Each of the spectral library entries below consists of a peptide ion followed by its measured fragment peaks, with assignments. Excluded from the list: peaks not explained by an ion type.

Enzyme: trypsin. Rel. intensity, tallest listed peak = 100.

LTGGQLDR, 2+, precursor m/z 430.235
158.093/8 <y1-17>
175.119/68 <y1>
187.144/44 <a2>
197.129/7 <b2-18>
215.139/19 <b2>
243.109/12 <int(GGQ)>
290.146/10 <y2>
403.232/12 <y3>
531.287/7 <y4>
588.310/14 <y5>
645.332/100 <y6>
746.378/56 <y7>
Certainty: almost certain, 99%